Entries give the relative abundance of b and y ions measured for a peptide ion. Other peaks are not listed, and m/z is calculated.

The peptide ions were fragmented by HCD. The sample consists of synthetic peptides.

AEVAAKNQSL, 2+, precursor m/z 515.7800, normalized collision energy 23
132.1019 = 76 y1,
201.0870 = 1000 b2,
219.1339 = 153 y2,
300.1554 = 458 b3,
347.1925 = 12 y3,
366.2060 = 17 y7++,
371.1925 = 188 b4,
406.7167 = 76 b8++,
415.7402 = 413 y8++,
442.2296 = 111 b5,
450.2327 = 160 b9++,
461.2354 = 28 y4,
480.2614 = 22 y9++,
570.3246 = 16 b6,
589.3304 = 219 y5,
660.3675 = 587 y6,
684.3675 = 20 b7,
731.4046 = 1000 y7,
812.4261 = 179 b8,
830.4730 = 631 y8,
899.4581 = 88 b9,
959.5156 = 6 y9

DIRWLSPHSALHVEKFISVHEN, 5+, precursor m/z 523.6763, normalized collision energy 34
133.0608 = 1000 y1,
229.1183 = 272 b2,
262.1034 = 80 y2,
286.1530 = 49 b4++,
325.1749 = 29 y8+++,
342.6950 = 53 b5++,
385.2194 = 211 b3,
386.2110 = 231 b6++,
399.1623 = 596 y3,
401.2119 = 85 y10+++,
434.7374 = 69 b7++,
446.8982 = 62 y11+++,
471.9177 = 202 b12+++,
487.2587 = 93 y8++,
498.2307 = 144 y4,
503.2669 = 259 b8++,
504.9405 = 68 b13+++,
537.2826 = 128 y14+++,
546.7829 = 167 b9++,
547.9547 = 132 b14+++,
551.7800 = 87 y9++,
571.2987 = 505 b4,
582.3015 = 576 b10++,
582.9689 = 297 y15+++,
585.2627 = 792 y5,
590.6530 = 272 b15+++,
601.3142 = 166 y10++,
615.3198 = 270 y16+++,
638.8435 = 339 b11++,
639.6758 = 222 b16+++,
644.3305 = 72 y17+++,
669.8437 = 64 y11++,
684.3828 = 420 b5,
698.3468 = 174 y6,
707.3729 = 277 b12++,
726.3857 = 51 y12++,
756.9072 = 59 b13++,
771.4148 = 462 b6,
805.4203 = 109 y14++,
821.4285 = 163 b14++,
845.4152 = 96 y7,
973.5101 = 42 y8

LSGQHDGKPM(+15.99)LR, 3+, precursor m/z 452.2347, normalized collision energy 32
175.1190 = 82 y1,
201.1234 = 123 b2,
266.6492 = 121 y4++,
288.2030 = 37 y2,
330.6967 = 7 y5++,
359.2074 = 38 y6++,
386.2034 = 19 b4,
412.2065 = 5 b8++,
416.7209 = 72 y7++,
435.2384 = 25 y3,
485.2504 = 530 y8++,
523.2623 = 20 b5,
532.2912 = 494 y4,
549.2797 = 33 y9++,
577.7904 = 311 y10++,
621.3064 = 1000 y11++,
638.2892 = 50 b6,
660.3862 = 28 y5,
717.4076 = 212 y6,
823.4057 = 14 b8,
832.4346 = 195 y7,
969.4935 = 79 y8,
1067.4939 = 5 b10

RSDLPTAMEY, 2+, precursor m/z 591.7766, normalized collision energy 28
182.0812 = 414 y1,
311.1237 = 105 y2,
335.6796 = 23 b6++,
359.1674 = 77 b3,
371.1981 = 82 b7++,
436.7184 = 30 b8++,
442.1642 = 40 y3,
472.2514 = 194 b4,
501.2397 = 29 b9++,
569.3042 = 34 b5,
614.2490 = 8 y5,
670.3519 = 202 b6,
711.3018 = 74 y6,
741.3890 = 1000 b7,
872.4294 = 861 b8,
1001.4720 = 589 b9

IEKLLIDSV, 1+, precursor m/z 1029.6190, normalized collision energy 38
205.1183 = 62 y2,
243.1339 = 271 b2,
371.2289 = 447 b3,
484.3130 = 1000 b4,
597.3970 = 265 b5

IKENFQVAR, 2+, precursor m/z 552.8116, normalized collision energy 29
175.1190 = 52 y1,
242.1863 = 144 b2,
246.1561 = 43 y2,
345.2245 = 45 y3,
371.2289 = 75 b3,
473.2831 = 72 y4,
485.2718 = 6 b4,
496.2696 = 749 y8++,
620.3515 = 90 y5,
632.3402 = 11 b5,
734.3944 = 262 y6,
760.3988 = 7 b6,
859.4672 = 9 b7,
863.4370 = 1000 y7,
930.5043 = 9 b8,
991.5320 = 53 y8

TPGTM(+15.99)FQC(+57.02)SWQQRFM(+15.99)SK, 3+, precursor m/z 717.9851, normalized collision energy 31
147.1128 = 1000 y1,
199.1077 = 445 b2,
234.1448 = 504 y2,
256.1292 = 395 b3,
357.1768 = 147 b4,
381.1802 = 258 y3,
470.7371 = 98 y7++,
504.2122 = 100 b5,
607.2928 = 121 y9++,
651.2807 = 134 b6,
687.3081 = 413 y10++,
751.3374 = 202 y11++,
812.4083 = 316 y6,
824.8716 = 499 y12++,
898.3893 = 190 y13++,
940.4669 = 341 y7,
977.4238 = 319 y15++,
1213.5782 = 235 y9

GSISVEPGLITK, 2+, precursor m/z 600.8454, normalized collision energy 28
145.0608 = 30 b2,
147.1128 = 37 y1,
248.1605 = 107 y2,
258.1448 = 63 b3,
314.7050 = 9 y6++,
345.1768 = 160 b4,
361.2445 = 97 y3,
428.7606 = 9 y8++,
444.2453 = 23 b5,
472.2766 = 8 y9++,
474.3286 = 19 y4,
528.8186 = 33 y10++,
531.3501 = 42 y5,
573.2878 = 41 b6,
628.4028 = 1000 y6,
757.4454 = 582 y7,
840.4462 = 14 b9,
856.5139 = 438 y8,
943.5459 = 959 y9,
953.5302 = 19 b10,
1056.6299 = 28 y10